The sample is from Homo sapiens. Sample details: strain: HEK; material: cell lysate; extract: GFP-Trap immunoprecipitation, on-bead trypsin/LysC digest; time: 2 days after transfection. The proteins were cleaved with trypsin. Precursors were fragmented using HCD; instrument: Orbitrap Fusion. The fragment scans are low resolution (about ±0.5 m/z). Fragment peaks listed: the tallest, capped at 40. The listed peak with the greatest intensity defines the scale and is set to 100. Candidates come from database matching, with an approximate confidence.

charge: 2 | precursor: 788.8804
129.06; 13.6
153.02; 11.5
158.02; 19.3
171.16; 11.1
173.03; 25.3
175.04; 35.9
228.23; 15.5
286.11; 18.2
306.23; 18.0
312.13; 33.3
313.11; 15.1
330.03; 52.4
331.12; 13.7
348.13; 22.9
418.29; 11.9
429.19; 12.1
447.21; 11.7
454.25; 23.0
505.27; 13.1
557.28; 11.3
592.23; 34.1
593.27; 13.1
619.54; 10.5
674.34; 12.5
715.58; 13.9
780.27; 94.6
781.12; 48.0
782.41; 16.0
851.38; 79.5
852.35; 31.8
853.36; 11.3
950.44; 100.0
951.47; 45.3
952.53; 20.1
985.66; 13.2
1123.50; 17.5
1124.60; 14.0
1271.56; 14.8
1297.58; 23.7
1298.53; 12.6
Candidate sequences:
1) RAPEPSAGTFQEMR (prob. 90%)
Modified residues: none | Formula: C66H105N21O22S | Precursor error: -0.1 ppm | Share of listed intensity explained: 37% | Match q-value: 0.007 | From protein: Rho guanine nucleotide exchange factor 40 (ARHGEF40, Q8TER5) | Position in protein: 910-923
Marked peaks: 175.04 y1 +R, 306.23 y2 +M, 1123.50 y10, 228.23 b2 +RA, 454.25 b4 +PE, 1271.56 b12, 158.02 y1-17, 418.29 y3-17, 851.38 y7-17, 129.06 a1, 780.27 parent-18^2, 852.35 y7-17 isotope